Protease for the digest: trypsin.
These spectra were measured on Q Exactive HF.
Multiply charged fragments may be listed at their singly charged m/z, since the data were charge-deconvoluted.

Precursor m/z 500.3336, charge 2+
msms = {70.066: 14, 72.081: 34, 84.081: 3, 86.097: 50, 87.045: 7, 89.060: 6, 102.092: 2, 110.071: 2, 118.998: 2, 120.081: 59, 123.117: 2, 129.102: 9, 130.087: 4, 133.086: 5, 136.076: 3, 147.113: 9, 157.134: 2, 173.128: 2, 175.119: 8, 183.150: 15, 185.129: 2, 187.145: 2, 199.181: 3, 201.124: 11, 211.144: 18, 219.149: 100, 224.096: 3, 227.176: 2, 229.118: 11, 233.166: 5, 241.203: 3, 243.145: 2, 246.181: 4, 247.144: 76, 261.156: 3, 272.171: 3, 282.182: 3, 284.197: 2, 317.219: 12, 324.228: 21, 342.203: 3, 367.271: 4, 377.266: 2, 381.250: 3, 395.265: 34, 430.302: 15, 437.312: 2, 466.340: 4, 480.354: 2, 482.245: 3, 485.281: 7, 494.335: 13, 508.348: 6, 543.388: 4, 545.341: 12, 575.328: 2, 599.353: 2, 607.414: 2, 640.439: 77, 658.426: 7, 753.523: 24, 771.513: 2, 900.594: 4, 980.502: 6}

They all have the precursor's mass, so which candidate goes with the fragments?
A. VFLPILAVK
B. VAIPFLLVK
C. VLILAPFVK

Answer: A
The matched b and y ions number 10 for A, 5 for B and 4 for C.

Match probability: 99%
Ion assignments: y1+ (147.113) | y2+ (246.181) | y3+ (317.219) | y4+ (430.302) | y5+ (543.388) | y6+ (640.439) | y7+ (753.523) | y7++ (377.266) | y8+ (900.594) | b2+ (247.144) | y1-H2O+ (129.102) | y1-NH3+ (130.087) | a2+ (219.149) | internal-LA-CO (157.134) | internal-LP-CO (183.150) | internal-LA (185.129) | internal-IL-CO (199.181) | internal-LP (211.144) | internal-IL (227.176) | internal-LAV (284.197) | internal-LPI (324.228) | internal-PILA (395.265) | internal-LPIL (437.312) | internal-PILAV (494.335) | Imm-P (70.066) | Imm-V (72.081) | Imm-K-NH3 (84.081) | Imm-L/I (86.097) | Imm-F (120.081)